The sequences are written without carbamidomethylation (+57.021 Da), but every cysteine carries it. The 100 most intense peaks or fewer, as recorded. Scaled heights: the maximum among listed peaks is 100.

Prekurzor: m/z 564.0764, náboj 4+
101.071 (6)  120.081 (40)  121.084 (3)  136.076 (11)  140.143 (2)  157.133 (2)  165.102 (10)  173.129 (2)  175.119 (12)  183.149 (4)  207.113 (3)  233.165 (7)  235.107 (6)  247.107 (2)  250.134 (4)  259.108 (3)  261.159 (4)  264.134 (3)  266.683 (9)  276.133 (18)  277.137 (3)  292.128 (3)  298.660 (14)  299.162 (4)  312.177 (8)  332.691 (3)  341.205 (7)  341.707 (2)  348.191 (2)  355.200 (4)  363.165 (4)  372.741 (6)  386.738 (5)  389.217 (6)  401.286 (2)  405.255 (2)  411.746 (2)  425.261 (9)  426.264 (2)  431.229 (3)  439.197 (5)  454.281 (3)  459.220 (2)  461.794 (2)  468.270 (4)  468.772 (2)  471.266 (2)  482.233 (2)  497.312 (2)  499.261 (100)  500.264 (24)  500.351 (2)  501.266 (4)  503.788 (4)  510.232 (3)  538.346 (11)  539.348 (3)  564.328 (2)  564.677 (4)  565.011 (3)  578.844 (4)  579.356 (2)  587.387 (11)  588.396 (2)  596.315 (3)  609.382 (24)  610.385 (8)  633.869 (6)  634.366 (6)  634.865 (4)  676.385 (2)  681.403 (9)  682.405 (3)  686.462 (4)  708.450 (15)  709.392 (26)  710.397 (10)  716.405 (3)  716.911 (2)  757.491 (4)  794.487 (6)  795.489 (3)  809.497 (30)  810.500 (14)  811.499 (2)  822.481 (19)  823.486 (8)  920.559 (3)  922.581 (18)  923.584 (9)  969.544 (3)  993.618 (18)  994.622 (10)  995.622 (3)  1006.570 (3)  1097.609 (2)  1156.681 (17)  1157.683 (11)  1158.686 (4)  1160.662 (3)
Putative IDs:
1) DRLNPLLFQYALTVALLHR 99%
PTMs: none | Mass error: -1.3 ppm | Share of listed intensity explained: 83% | Bonds covered: 15 of 18 | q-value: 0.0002
Fragment matches: 101.07 is Imm-Q | 120.08 is Imm-F | 121.08 is Imm-F isotope | 136.08 is Imm-Y | 175.12 is y1 | 207.11 is int. YA-CO | 235.11 is int. YA | 250.13 is b4++ | 261.16 is y4-NH3++ | 264.13 is int. QY-CO | 276.13 is int. FQ | 277.14 is int. FQ isotope | 292.13 is int. QY | 298.66 is b5++ | 299.16 is b5++ isotope | 312.18 is y2 | 348.19 is int. YAL | 355.20 is b6++ | 363.17 is int. QYA | 389.22 is int. LFQ | 405.26 is y7++ | 411.75 is b7++ | 425.26 is y3 | 426.26 is y3 isotope | 439.20 is int. FQY | 461.79 is y8++ | 471.27 is a4 | 482.23 is b4-NH3 | 497.31 is y9++ | 499.26 is b4 | 500.26 is b4 isotope | 501.27 is b4 2nd isotope | 510.23 is int. FQYA | 538.35 is y4 | 539.35 is y4 isotope | 578.84 is y10++ | 596.32 is b5 | 609.38 is y5 | 610.39 is y5 isotope | 633.87 is y11-H2O++ | 634.37 is y11-NH3++ | 634.87 is y11-NH3++ isotope | 681.40 is a6 | 682.41 is a6 isotope | 708.45 is y6 | 709.39 is b6 | 710.40 is b6 isotope | 716.41 is y12++ | 716.91 is y12++ isotope | 794.49 is a7 | 795.49 is a7 isotope | 809.50 is y7 | 810.50 is y7 isotope | 811.50 is y7 2nd isotope | 822.48 is b7 | 823.49 is b7 isotope | 922.58 is y8 | 923.58 is y8 isotope | 969.54 is b8 | 993.62 is y9 | 994.62 is y9 isotope | 995.62 is y9 2nd isotope | 1097.61 is b9 | 1156.68 is y10 | 1157.68 is y10 isotope | 1158.69 is y10 2nd isotope

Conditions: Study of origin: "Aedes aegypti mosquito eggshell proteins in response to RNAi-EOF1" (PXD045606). Sample species: Aedes aegypti aegypti. Sample details: material: eggshell from mature ovarian follicles; extract: 6 M guanidine hydrochloride extraction, gel band; time: 4 days after blood meal. Protease: trypsin. Run on Q Exactive Plus.